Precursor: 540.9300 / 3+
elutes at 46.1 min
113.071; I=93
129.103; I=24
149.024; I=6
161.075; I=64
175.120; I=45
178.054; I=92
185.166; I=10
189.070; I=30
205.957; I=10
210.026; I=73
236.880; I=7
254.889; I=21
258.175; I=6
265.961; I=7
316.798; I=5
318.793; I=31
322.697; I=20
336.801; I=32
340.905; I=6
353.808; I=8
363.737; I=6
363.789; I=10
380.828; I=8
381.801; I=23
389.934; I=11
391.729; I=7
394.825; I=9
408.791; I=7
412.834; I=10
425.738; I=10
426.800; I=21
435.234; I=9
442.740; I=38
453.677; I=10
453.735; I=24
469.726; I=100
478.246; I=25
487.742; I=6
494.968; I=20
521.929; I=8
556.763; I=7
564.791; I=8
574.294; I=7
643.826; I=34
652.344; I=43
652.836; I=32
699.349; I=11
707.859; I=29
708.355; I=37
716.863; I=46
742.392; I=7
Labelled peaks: 175.120 -> y_1, 258.175 -> y_4(2+), 322.697 -> y_5(2+), 652.344 -> y_11(2+), 435.234 -> y_11(3+), 716.863 -> y_12(2+), 478.246 -> y_12(3+), 189.070 -> b_2, 742.392 -> y_6-NH3, 564.791 -> y_9-NH3(2+), 643.826 -> y_11-NH3(2+), 707.859 -> y_12-H2O(2+), 708.355 -> y_12-NH3(2+), 161.075 -> a_2
Call: GMESATERDELARR (very likely)
PTMs: none
Molecular formula: C63H109N23O25S
Calculated monoisotopic mass: 1619.7686 Da
Error: -0.2 ppm
Bonds covered: 5 of 13
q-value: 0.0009
Measured neutral mass: 1619.768 Da
Order not fixed by the main ion series: G1-M2, S4-D9, L11-R13

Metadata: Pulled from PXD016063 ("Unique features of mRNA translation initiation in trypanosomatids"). The study covers Leishmania tarentolae and Trypanosoma cruzi strain CL Brener. Proteins precipitated with ammonium acetate in methanol, trypsin digested, analysed by nanoLC-MS/MS on a Q Exactive Plus with EASY-nLC 1000. Digest: trypsin.